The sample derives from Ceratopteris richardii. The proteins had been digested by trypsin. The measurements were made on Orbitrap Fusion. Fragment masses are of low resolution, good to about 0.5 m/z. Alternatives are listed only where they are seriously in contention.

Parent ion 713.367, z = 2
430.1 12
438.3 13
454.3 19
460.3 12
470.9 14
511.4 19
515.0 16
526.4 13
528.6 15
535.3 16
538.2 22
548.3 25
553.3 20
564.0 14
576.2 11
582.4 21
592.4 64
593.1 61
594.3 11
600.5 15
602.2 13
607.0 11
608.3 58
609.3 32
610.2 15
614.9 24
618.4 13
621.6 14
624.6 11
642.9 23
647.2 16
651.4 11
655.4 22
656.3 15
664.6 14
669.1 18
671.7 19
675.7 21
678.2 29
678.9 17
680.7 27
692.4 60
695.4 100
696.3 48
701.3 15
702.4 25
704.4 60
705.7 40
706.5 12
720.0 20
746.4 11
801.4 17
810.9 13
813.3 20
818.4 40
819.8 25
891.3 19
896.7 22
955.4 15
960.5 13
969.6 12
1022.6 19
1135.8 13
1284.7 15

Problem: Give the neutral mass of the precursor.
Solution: Taking the proton mass 1.00728 off the m/z and then multiplying by 2 gives 1424.719 Da.

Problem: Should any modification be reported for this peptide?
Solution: Negative.

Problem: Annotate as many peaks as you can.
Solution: 454.3 [y(4)], 511.4 [y(5)], 608.3 [y(6)], 891.3 [y(9)], 592.4 [y(11)^2], 535.3 [b(4)], 818.4 [b(7)], 701.3 [b(6)-18], 704.4 [parent-18^2]

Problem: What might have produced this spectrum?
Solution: ELYELAVPGYSGK [99%]

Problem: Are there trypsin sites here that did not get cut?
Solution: It has none.

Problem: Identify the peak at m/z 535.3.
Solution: At m/z 535.3 the ion is b(4), which denotes the first 4 residues (ELYE), charge 1+.

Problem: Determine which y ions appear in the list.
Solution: y4, y5, y6, y9 and y11.